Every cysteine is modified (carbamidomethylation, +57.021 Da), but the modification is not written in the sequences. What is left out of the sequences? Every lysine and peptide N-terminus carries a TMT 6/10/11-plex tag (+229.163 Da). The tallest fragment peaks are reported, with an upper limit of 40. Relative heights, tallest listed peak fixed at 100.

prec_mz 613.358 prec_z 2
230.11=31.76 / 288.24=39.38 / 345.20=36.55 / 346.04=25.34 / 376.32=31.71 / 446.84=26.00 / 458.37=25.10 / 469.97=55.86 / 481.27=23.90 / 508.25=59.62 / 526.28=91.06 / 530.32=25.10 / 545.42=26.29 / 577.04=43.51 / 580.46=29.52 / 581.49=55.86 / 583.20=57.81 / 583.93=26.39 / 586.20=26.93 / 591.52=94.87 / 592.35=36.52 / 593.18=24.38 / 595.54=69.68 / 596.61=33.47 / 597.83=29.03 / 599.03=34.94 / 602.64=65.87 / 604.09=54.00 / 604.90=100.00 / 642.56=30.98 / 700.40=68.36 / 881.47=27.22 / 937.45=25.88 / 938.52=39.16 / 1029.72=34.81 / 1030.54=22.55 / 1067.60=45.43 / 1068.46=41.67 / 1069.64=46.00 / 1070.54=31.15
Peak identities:
* 288.24 = y2 +LR
* 526.28 = y4 +TH
* 881.47 = y7 +ILE
* 345.20 = b1 +D
* 458.37 = b2 +I
* 700.40 = b4 +LE
* 938.52 = b6 +TH
* 469.97 = b6 2+
* 604.09 = precursor-H2O 2+
Candidate peptides:
  DILETHLR (prob. 0.90)
PTMs: only the fixed ones | Explained intensity: 26% | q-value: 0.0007 | Protein: DNA-dependent protein kinase catalytic subunit (PRKDC, P78527) | Position in protein: 1413-1420

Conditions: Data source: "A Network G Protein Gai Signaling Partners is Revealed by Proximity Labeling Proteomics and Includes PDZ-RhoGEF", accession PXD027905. Biological source: Homo sapiens. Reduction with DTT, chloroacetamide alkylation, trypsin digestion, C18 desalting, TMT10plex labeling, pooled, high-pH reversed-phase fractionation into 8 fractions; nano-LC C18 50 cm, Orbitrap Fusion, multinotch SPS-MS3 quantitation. The sample was digested using trypsin. Spectra were recorded on Orbitrap Fusion using CID fragmentation. MS2 resolution: low (0.5 m/z tolerance).